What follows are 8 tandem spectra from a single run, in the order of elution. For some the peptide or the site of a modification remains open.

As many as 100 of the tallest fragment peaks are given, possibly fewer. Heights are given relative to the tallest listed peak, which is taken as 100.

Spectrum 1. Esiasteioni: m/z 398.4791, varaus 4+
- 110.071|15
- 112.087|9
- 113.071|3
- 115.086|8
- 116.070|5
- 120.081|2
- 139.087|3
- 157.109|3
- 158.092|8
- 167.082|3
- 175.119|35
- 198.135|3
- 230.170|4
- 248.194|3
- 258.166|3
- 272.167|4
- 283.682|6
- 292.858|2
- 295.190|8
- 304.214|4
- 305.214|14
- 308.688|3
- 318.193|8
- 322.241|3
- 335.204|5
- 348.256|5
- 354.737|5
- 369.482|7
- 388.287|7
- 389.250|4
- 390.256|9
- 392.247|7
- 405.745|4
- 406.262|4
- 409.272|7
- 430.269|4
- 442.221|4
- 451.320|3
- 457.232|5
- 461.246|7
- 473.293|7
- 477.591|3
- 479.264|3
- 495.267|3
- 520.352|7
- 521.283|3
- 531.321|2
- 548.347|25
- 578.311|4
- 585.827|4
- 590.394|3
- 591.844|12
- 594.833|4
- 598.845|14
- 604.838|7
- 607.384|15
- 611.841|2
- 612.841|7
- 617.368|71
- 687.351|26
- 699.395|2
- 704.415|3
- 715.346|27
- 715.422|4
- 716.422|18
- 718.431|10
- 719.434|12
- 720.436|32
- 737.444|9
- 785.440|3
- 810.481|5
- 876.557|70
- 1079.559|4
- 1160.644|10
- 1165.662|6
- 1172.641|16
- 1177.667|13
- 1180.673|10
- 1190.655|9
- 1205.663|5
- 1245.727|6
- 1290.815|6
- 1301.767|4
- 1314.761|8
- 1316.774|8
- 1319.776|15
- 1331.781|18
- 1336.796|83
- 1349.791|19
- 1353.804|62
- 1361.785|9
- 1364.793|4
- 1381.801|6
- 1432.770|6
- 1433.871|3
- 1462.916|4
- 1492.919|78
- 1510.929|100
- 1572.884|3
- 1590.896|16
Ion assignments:
175.12: y1+ +R
304.21: y2++ +K(+304.21)
354.74: y3++ +T
390.26: y4++ +A
876.56: y5+ +P
292.86: y5+++
392.25: b1+ +(+304.21)-S
548.35: b2+ +R
715.35: b3+ +S(+79.97)
442.22: b5++ +PA
157.11: y1-H2O+
158.09: y1-NH3+
590.39: y2-NH3+
430.27: y5-NH3++
473.29: y6-H3PO4++
531.32: b2-NH3+
617.37: b3-H3PO4+
520.35: a2+
687.35: a3+
1590.90: parent+
112.09: R-NH3 immonium
305.21: whole tag
Peptide call: (+304.21)-SRS(+79.97)PATK(+304.21)R (very high, 99%)
PTMs: a TMTpro tag on the N-terminus, phosphorylation on S3 and a TMTpro tag on K7
Measured neutral mass: 1589.887 Da

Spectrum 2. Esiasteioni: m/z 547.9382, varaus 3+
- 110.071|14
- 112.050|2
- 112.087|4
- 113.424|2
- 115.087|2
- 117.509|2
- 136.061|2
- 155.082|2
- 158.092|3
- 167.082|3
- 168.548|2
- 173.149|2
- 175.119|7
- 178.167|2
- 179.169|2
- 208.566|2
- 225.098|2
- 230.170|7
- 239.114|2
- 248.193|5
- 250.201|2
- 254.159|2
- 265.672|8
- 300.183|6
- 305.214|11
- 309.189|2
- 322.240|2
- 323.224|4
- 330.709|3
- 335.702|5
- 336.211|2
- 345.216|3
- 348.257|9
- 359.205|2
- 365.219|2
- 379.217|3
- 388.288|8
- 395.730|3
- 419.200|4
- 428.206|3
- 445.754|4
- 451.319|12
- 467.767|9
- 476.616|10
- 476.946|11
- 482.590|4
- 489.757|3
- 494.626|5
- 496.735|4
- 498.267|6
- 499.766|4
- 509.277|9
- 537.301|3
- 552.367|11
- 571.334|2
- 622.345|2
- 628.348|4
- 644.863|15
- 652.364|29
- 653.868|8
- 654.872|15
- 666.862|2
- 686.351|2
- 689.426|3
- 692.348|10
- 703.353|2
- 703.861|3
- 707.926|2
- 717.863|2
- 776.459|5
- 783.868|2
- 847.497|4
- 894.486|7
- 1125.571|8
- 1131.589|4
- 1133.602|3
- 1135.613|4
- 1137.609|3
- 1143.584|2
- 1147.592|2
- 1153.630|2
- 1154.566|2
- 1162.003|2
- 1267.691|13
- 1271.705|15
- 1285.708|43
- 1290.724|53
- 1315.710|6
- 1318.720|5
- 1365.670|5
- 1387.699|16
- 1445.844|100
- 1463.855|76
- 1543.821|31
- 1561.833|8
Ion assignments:
451.32: y1+ +K(+304.21)
552.37: y2+ +T
689.43: y3+ +H
345.22: y3++
776.46: y4+ +S
847.50: y5+ +A
336.21: y3-H2O++
265.67: b2-H3PO4++
428.21: b5-H3PO4++
496.74: b6-H3PO4++
110.07: H immonium
112.09: R-NH3 immonium
305.21: whole tag
Peptide call: (+304.21)-S(+79.97)RS(+79.97)ASHTK(+304.21) (moderate, 80%) or (+304.21)-S(+79.97)RSAS(+79.97)HTK(+304.21) (very low, 5%)
Measured neutral mass: 1640.793 Da

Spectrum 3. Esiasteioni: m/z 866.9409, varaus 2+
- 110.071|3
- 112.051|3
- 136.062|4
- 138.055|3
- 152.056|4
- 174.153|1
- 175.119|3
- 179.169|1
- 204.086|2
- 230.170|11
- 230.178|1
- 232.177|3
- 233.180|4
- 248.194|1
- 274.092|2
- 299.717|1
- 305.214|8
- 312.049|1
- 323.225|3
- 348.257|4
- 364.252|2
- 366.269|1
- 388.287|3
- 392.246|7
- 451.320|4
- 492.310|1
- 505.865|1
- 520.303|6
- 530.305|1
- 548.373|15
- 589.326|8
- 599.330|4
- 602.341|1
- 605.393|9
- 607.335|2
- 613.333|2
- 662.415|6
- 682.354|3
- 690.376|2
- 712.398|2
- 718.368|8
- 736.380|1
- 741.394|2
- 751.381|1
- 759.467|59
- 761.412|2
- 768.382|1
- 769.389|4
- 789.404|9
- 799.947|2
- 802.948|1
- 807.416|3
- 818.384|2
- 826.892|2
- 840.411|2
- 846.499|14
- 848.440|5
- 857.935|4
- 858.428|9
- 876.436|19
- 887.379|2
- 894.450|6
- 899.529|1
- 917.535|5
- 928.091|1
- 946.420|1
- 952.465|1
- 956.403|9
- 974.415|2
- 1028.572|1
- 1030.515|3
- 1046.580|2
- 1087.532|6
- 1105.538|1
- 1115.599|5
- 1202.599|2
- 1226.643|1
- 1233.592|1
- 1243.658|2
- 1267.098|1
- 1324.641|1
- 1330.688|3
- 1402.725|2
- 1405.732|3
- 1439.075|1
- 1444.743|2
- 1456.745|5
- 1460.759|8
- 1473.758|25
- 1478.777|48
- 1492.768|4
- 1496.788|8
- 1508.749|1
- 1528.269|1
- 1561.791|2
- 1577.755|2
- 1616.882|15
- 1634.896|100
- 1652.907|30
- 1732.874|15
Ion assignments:
451.32: y1+ +K(+304.21)
548.37: y2+ +P
605.39: y3+ +G
662.42: y4+ +G
759.47: y5+ +P
846.50: y6+ +S
917.54: y7+ +A
1046.58: y8+ +E
392.25: b1+ +(+304.21)-S
520.30: b2+ +Q
887.38: b5+ +S(+79.97)EA
974.42: b6+ +S
899.53: y7-H2O+
1028.57: y8-H2O+
1115.60: y9-H3PO4+
1243.66: y10-H3PO4+
589.33: b3-H3PO4+
718.37: b4-H3PO4+
789.40: b5-H3PO4+
876.44: b6-H3PO4+
956.40: b6-H2O+
1030.52: b8-H3PO4+
1087.53: b9-H3PO4+
364.25: a1+
492.31: a2+
946.42: a6+
857.94: parent-H2O++
858.43: parent-NH3++
1732.87: parent+
305.21: whole tag
Peptide call: (+304.21)-SQS(+79.97)EASPGGPK(+304.21) (very high, 99%)
PTMs: a TMTpro tag on the N-terminus, phosphorylation on S3 and a TMTpro tag on K11
Measured neutral mass: 1731.867 Da

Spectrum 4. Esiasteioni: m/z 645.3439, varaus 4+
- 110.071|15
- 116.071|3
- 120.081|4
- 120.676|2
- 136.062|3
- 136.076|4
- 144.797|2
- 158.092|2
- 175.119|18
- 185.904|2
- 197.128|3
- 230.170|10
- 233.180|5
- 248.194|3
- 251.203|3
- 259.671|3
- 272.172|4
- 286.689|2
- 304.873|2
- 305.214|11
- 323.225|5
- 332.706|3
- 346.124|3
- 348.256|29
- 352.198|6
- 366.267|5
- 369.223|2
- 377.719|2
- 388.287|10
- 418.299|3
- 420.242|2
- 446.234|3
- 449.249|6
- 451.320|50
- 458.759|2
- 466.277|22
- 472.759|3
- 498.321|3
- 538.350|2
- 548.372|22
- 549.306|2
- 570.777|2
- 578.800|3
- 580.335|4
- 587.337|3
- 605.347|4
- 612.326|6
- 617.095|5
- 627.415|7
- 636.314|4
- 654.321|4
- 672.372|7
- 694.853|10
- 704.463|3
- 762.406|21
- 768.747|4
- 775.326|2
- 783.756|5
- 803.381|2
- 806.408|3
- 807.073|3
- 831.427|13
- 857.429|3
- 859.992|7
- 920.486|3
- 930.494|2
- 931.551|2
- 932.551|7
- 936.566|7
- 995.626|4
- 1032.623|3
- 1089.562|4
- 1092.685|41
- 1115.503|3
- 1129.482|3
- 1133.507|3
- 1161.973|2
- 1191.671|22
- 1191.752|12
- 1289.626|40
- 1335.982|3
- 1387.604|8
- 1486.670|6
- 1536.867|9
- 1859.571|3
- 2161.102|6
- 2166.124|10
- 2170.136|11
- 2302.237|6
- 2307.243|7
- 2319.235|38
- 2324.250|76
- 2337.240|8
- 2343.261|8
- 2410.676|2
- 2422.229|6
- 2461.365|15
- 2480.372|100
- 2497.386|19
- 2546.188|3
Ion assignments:
175.12: y1+ +R
272.17: y2+ +P
369.22: y3+ +P
466.28: y4+ +P
995.63: y6+ +PK(+304.21)
498.32: y6++
1092.69: y7+ +P
1191.75: y8+ +V
1536.87: y11+ +TED
259.67: b2++ +(+304.21)-GR
762.41: b4+ +ED
1387.60: b9+
1486.67: b10+ +V
158.09: y1-NH3+
352.20: y3-NH3+
449.25: y4-NH3+
859.99: y13-H3PO4++
831.43: b5-H3PO4+
472.76: b6-H3PO4++
1289.63: b9-H3PO4+
694.85: b10-H3PO4++
346.12: internal-TED
627.42: internal-PPK(+304.21)
305.21: whole tag
Peptide call: (+304.21)-GREDS(+79.97)LTEDVPPK(+304.21)PPPR (very high, 98%)
PTMs: a TMTpro tag on the N-terminus, phosphorylation on S5 and a TMTpro tag on K13
Measured neutral mass: 2577.346 Da

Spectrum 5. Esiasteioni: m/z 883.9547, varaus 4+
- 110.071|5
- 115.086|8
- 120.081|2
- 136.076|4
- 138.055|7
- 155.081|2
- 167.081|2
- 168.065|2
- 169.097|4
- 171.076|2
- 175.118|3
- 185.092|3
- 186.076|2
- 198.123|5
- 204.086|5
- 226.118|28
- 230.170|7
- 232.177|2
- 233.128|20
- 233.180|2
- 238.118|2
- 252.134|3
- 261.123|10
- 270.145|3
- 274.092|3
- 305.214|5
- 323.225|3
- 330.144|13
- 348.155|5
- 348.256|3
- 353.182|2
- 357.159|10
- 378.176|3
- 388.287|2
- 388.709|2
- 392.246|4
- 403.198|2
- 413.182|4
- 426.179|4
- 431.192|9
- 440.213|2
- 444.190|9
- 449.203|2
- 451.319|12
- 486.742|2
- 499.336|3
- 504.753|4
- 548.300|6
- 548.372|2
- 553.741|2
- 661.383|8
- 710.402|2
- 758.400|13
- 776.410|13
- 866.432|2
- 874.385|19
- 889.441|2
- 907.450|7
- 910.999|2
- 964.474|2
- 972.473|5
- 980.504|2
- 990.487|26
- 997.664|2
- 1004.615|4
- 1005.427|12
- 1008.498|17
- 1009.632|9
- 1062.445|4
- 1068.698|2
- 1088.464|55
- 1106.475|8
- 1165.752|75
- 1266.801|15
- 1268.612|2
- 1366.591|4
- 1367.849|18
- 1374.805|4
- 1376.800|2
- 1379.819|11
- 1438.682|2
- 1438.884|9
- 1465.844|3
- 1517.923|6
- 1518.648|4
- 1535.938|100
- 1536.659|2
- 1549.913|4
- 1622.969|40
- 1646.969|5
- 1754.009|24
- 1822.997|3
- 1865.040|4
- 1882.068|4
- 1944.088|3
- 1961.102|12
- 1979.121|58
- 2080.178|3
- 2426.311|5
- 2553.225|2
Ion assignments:
451.32: y1+ +K(+304.21)
997.66: y3+ +NK(+304.21)
499.34: y3++
1068.70: y4+ +A
1165.75: y5+ +P
1266.80: y6+ +T
1367.85: y7+ +T
1438.88: y8+ +A
1535.94: y9+ +P
1622.97: y10+ +S
1754.01: y11+ +M
1882.07: y12+ +Q
1979.12: y13+ +P
2080.18: y14+ +T
392.25: b1+ +(+304.21)-S
874.39: b5+
1005.43: b6+ +M
1106.48: b7+ +T
1366.59: b9+ +PY
1517.92: y9-H2O+
1865.04: y12-NH3+
1961.10: y13-H2O+
548.30: b3-H3PO4+
661.38: b4-H3PO4+
776.41: b5-H3PO4+
907.45: b6-H3PO4+
1008.50: b7-H3PO4+
1088.46: b7-H2O+
1268.61: b9-H3PO4+
1536.66: b11-H2O+
167.08: internal-SP-H2O
169.10: internal-PA
185.09: internal-SP
198.12: internal-PQ-CO
226.12: internal-PQ
233.13: internal-PY-CO
252.13: internal-PAT-H2O
261.12: internal-PY
270.15: internal-PAT
330.14: internal-PYS-H2O
348.16: internal-PYS
357.16: internal-PQM
444.19: internal-PQMS
449.20: internal-TPYS
136.08: Y immonium
305.21: whole tag
Peptide call: (+304.21)-SSS(+79.97)LDMTPYSTPQMSPATTPANK(+304.21)K(+304.21) (low, 50%) or (+304.21)-SS(+79.97)SLDMTPYSTPQMSPATTPANK(+304.21)K(+304.21) (low, 45%)
Measured neutral mass: 3531.790 Da

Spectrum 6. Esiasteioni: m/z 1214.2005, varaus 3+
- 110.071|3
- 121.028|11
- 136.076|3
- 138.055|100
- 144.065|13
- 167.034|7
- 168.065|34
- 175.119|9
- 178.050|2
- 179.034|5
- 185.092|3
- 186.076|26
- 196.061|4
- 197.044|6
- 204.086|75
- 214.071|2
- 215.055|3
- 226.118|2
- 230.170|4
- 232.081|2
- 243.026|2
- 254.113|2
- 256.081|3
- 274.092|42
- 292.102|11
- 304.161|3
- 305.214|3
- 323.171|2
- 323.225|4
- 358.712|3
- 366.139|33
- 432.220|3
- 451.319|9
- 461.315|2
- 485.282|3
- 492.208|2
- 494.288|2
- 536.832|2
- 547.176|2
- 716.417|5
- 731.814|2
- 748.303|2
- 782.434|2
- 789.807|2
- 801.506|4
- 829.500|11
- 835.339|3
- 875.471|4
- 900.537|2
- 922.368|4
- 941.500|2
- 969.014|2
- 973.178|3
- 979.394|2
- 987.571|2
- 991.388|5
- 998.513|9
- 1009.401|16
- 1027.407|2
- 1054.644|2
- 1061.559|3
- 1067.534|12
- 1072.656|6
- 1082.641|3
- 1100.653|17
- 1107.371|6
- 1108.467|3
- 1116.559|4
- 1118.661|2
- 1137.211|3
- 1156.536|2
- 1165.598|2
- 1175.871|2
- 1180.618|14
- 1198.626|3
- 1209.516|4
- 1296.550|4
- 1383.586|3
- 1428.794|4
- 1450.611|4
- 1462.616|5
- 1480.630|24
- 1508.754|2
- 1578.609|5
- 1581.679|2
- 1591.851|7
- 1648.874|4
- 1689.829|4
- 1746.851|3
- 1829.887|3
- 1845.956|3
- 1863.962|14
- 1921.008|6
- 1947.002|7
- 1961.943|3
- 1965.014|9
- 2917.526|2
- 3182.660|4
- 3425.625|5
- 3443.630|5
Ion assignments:
175.12: y1+ +R
304.16: y2+ +E
432.22: y3+ +Q
1107.37: y9+
1578.61: y14+
789.81: y14++
461.32: b1+ +(+304.21)-R
998.51: b5+
1198.63: b7+ +SL
1689.83: b12+
1746.85: b13+ +G
1961.94: b15+ +TN
748.30: y6-H3PO4+
835.34: y7-H3PO4+
922.37: y8-H3PO4+
1009.40: y9-H3PO4+
1108.47: y10-H3PO4+
1209.52: y11-H3PO4+
1296.55: y12-H3PO4+
1383.59: y13-H3PO4+
1480.63: y14-H3PO4+
1581.68: y15-H3PO4+
716.42: b3-H3PO4+
358.71: b3-H3PO4++
829.50: b4-H3PO4+
900.54: b5-H3PO4+
987.57: b6-H3PO4+
1067.53: b6-H2O+
494.29: b6-H3PO4++
1100.65: b7-H3PO4+
1180.62: b7-H2O+
1428.79: b11-H3PO4+
1508.75: b11-H2O+
1591.85: b12-H3PO4+
1648.87: b13-H3PO4+
1829.89: b14-H2O+
875.47: b14-H3PO4++
1863.96: b15-H3PO4+
1965.01: b16-H3PO4+
492.21: internal-PSSGY
136.08: Y immonium
305.21: whole tag
Peptide call: (+304.21)-RWS(+79.97)LASLPSSGYGTNTPSSTVSSSC(+57.02)S(+79.97)SQER (low, 40%) or (+304.21)-RWS(+79.97)LASLPSSGYGTNTPSSTVSSSC(+57.02)SS(+79.97)QER (low, 40%) or (+304.21)-RWS(+79.97)LASLPSSGYGTNTPSSTVSSS(+79.97)C(+57.02)SSQER (very low, 15%)
Measured neutral mass: 3639.580 Da

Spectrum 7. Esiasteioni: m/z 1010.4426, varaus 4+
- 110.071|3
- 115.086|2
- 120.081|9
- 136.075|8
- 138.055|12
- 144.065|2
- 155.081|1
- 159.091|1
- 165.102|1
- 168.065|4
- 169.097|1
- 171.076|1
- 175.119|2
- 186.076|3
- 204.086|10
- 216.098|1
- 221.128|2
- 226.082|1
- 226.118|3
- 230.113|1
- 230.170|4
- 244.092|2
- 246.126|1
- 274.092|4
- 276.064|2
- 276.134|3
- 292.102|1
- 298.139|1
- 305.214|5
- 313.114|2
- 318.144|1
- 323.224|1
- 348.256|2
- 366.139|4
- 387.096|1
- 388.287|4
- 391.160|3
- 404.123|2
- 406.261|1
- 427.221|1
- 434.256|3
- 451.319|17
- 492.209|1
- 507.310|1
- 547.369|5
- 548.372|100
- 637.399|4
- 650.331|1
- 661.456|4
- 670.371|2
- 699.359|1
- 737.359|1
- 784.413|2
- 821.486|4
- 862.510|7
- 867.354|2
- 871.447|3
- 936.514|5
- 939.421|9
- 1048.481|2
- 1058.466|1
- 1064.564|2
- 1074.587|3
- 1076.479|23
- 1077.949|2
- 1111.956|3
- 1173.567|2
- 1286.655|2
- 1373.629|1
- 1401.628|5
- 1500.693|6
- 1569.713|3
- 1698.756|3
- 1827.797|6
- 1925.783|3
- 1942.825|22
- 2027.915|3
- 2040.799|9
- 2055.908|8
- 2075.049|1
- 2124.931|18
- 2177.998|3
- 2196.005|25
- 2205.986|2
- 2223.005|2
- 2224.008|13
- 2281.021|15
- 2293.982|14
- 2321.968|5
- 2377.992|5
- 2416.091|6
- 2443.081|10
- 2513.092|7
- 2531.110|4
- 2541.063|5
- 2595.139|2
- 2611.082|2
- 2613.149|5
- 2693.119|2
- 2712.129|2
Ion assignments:
451.32: y1+ +K(+304.21)
548.37: y2+ +P
661.46: y3+ +I
821.49: y4+ +C(+57.02)
936.51: y5+ +D
1064.56: y6+ +Q
434.26: b1+ +(+304.21)-E
650.33: b3+ +SE
737.36: b4+ +S
939.42: b6+ +SD
1076.48: b7+ +H
1401.63: b10+ +PPM
1500.69: b11+ +V
1925.78: b14+ +S(+79.97)EE
2040.80: b15+ +D
1048.48: y15-H2O++
1058.47: b7-H2O+
1569.71: b12-H3PO4+
1698.76: b13-H3PO4+
1827.80: b14-H3PO4+
1942.83: b15-H3PO4+
2055.91: b16-H3PO4+
1111.96: b17-H3PO4++
2321.97: b18-H3PO4+
406.26: a1+
1373.63: a10+
216.10: internal-QD-CO
244.09: internal-QD
276.06: internal-DC(+57.02)
276.13: internal-FQ
391.16: internal-FQD
404.12: internal-QDC(+57.02)
492.21: internal-TFQD
110.07: H immonium
120.08: F immonium
136.08: Y immonium
305.21: whole tag
Peptide call: (+304.21)-ESESSDHPPMVS(+79.97)EEDIS(+79.97)VGYSTFQDC(+57.02)IPK(+304.21) (high, 85%) or (+304.21)-ESESSDHPPMVS(+79.97)EEDISVGYS(+79.97)TFQDC(+57.02)IPK(+304.21) (very low, 5%)
PTMs: a TMTpro tag on the N-terminus, phosphorylation on S12, phosphorylation on S17, carbamidomethylation on C26 and a TMTpro tag on K29
Measured neutral mass: 4037.741 Da

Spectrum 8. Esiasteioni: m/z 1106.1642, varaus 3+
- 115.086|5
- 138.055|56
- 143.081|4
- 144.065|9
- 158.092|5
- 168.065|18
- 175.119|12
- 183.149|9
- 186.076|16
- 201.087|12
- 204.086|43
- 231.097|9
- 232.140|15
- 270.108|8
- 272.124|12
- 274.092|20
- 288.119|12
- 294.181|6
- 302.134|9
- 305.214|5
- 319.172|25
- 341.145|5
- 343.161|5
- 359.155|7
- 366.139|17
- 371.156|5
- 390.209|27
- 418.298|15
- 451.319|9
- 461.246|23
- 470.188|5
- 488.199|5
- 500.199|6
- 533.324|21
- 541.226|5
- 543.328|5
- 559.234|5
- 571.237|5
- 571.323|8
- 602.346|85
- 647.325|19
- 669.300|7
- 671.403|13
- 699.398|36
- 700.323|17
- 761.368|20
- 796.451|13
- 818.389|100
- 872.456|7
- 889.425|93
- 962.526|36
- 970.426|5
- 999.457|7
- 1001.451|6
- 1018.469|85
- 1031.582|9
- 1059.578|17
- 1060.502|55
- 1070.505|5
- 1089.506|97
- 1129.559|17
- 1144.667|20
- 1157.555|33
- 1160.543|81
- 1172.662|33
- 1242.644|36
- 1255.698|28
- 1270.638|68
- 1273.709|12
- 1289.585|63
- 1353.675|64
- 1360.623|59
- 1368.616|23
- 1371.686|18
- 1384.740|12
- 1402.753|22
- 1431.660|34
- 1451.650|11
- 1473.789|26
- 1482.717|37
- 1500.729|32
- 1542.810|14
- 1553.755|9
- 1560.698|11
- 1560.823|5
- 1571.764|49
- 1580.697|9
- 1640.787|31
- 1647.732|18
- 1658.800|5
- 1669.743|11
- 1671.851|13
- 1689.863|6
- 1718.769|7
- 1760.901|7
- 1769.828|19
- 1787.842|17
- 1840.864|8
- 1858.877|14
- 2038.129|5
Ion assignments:
175.12: y1+ +R
232.14: y2+ +G
319.17: y3+ +S
390.21: y4+ +A
461.25: y5+ +A
647.33: y6+ +W
761.37: y7+ +N
818.39: y8+ +G
889.43: y9+ +A
1018.47: y10+ +E
1089.51: y11+ +A
1160.54: y12+ +A
1289.59: y13+ +E
1360.62: y14+ +A
1431.66: y15+ +A
1560.70: y16+ +E
1647.73: y17+ +S
1718.77: y18+ +A
418.30: b1+ +(+304.21)-L
533.32: b2+ +D
700.32: b3+ +S(+79.97)
1368.62: b9+
1669.74: b12+ +TEA
158.09: y1-NH3+
1001.45: y10-NH3+
602.35: b3-H3PO4+
699.40: b4-H3PO4+
796.45: b5-H3PO4+
1060.50: b7-H3PO4+
1157.56: b8-H3PO4+
1270.64: b9-H3PO4+
1371.69: b10-H3PO4+
1451.65: b10-H2O+
1500.73: b11-H3PO4+
1580.70: b11-H2O+
1571.76: b12-H3PO4+
1658.80: b13-H3PO4+
1787.84: b14-H3PO4+
1858.88: b15-H3PO4+
115.09: internal-AA-CO
143.08: internal-AA
201.09: internal-EA
231.10: internal-TE
270.11: internal-EAS-H2O
272.12: internal-EAA
288.12: internal-EAS
302.13: internal-TEA
343.16: internal-AAEA
359.16: internal-ASEA
669.30: internal-PPPS(+79.97)PI
305.21: whole tag
Peptide call: (+304.21)-LDS(+79.97)PPPS(+79.97)PITEASEAAEAAEAGNWAASGR (very high, 99%)
PTMs: a TMTpro tag on the N-terminus, phosphorylation on S3 and phosphorylation on S7
Measured neutral mass: 3315.471 Da

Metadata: The sample derives from Rattus norvegicus. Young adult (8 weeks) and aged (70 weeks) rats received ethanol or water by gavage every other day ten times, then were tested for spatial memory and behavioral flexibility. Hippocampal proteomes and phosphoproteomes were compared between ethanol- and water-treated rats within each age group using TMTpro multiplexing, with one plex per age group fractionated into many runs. The sample: material: hippocampus; time: aged (70 weeks old at start); extract: phosphopeptide enrichment; tmt mix: ethanol gavage and water gavage rats; fraction: 4. Proteins were digested with trypsin. For these measurements the instrument was Q Exactive HF.